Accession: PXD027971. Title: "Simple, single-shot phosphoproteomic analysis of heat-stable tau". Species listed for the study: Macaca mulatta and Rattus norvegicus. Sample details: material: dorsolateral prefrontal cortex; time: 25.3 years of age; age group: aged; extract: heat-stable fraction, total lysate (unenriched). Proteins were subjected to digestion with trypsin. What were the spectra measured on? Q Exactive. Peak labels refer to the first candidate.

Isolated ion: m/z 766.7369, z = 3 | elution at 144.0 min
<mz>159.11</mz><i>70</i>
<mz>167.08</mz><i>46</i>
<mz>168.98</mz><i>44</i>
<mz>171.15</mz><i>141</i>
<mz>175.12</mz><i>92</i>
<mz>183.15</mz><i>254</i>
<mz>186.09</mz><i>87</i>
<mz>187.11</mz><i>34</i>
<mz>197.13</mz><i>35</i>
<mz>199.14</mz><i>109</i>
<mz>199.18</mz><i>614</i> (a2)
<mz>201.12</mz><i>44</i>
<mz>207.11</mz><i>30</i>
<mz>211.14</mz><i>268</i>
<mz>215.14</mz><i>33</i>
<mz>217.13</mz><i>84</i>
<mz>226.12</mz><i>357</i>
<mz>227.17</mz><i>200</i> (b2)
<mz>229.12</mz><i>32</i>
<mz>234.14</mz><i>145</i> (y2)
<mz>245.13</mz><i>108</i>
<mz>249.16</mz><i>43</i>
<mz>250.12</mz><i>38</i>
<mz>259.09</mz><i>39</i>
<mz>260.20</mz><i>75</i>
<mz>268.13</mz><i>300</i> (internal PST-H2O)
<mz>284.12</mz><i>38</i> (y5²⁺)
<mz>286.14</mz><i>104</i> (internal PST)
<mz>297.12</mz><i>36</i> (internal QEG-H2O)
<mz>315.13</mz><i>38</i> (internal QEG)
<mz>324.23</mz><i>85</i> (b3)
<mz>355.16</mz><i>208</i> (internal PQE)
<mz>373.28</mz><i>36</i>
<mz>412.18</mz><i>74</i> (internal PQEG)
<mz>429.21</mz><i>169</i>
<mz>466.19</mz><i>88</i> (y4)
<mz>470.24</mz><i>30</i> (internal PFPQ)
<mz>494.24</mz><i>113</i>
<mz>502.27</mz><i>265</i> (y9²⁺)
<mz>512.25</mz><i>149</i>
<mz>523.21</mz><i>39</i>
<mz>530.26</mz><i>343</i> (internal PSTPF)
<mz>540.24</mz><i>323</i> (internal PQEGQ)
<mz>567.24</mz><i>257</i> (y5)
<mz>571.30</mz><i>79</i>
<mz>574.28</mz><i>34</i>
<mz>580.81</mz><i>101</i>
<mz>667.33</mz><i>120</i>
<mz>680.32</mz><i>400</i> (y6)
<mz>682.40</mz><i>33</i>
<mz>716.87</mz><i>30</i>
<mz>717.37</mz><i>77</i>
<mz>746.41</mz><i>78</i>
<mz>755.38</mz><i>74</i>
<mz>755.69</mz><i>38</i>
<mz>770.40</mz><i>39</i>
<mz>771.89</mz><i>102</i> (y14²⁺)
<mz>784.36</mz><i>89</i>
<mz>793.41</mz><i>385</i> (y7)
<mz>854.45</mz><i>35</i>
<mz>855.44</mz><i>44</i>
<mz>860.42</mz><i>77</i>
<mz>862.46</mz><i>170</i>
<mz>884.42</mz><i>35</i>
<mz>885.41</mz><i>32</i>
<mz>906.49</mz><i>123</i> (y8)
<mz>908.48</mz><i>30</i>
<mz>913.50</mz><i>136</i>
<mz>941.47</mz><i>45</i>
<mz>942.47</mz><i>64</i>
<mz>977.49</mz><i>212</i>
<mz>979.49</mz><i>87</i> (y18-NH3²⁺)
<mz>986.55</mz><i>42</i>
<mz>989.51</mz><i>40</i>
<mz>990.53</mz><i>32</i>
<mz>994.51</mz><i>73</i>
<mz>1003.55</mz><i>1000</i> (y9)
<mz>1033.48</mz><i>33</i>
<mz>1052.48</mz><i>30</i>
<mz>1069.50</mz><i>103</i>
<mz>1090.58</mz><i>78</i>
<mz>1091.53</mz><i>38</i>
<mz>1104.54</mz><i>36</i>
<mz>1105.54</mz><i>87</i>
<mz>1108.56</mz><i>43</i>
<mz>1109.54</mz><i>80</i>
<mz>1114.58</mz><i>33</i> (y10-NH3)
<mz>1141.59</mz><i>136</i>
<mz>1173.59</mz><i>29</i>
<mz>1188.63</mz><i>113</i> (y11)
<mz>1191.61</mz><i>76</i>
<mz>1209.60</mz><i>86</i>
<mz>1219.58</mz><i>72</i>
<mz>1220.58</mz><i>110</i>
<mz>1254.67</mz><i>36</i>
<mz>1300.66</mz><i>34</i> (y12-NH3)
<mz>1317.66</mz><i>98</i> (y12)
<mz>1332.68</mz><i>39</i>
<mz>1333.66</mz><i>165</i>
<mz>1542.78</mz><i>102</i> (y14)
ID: IIPSTPFPQEGQPLILTCESK
Certainty: very high
Chemical formula: C104H168N24O32S; Calculated monoisotopic mass: 2297.1977 Da; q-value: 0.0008; Order not fixed by the main ion series: S4-F7, P8-Q9, G11-Q12, C18-E19, S20-K21